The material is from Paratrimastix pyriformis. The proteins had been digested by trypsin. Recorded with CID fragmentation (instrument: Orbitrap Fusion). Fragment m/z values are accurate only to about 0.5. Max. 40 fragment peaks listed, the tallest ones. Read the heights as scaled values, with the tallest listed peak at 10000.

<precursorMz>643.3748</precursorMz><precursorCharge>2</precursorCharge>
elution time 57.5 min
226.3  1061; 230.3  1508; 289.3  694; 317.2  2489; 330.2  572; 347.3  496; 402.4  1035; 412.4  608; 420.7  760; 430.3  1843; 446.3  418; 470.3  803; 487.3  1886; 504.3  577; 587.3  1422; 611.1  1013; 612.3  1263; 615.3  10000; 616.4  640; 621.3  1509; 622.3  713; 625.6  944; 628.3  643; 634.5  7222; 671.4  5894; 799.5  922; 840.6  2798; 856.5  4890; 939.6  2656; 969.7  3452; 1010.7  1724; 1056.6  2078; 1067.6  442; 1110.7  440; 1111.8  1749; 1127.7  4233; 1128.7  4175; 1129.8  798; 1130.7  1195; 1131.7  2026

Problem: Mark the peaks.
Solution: 289.3 = a_1; 317.2 = b_1; 330.2 = y_3-NH3; 347.3 = y_3; 402.4 = a_2; 412.4 = b_2-H2O; 430.3 = b_2; 446.3 = y_4; 487.3 = b_3; 587.3 = a_4; 615.3 = b_4; 616.4 = b_4 isotope; 634.5 = parent-H2O++; 671.4 = y_6; 799.5 = y_7; 840.6 = b_6; 856.5 = y_8; 939.6 = b_7; 969.7 = y_9; 1010.7 = b_8; 1111.8 = b_9

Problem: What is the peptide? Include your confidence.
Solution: (tmt)-SLGQPQVATR
Certainty: 99%

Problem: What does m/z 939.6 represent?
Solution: The ion b_7 accounts for m/z 939.6: the first 7 residues (SLGQPQV), charge 1+.